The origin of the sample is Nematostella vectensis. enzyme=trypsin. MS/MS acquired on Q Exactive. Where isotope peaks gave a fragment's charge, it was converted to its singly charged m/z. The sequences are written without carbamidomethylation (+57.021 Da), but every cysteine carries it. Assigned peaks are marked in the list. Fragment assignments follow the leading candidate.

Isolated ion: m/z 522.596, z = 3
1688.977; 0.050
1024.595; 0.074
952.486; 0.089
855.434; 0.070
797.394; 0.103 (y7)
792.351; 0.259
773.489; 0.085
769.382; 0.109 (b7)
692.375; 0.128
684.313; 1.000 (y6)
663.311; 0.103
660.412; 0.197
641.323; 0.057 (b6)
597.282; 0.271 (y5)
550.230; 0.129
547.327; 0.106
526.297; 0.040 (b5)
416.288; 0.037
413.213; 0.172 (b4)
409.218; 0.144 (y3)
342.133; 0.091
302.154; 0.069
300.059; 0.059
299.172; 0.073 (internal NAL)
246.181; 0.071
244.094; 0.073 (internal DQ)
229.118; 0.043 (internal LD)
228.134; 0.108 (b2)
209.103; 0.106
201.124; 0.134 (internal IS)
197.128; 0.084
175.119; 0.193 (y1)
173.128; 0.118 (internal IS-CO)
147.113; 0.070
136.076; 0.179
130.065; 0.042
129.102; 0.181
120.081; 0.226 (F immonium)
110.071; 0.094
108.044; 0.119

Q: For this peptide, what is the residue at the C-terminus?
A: Arginine, i.e. R.

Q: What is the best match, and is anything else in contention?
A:
- VQNALDQISGMFSR	near certain

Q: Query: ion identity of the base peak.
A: At m/z 684.313 the ion is y6, which denotes the last 6 residues (SGMFSR), charge 1+.

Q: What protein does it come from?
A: Uncharacterized protein (NEMVEDRAFT_v1g242082, A7S0Z4), residues 163 to 176.

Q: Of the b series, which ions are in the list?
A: b2, b4, b5, b6 and b7.

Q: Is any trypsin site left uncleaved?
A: Missed cleavages: none.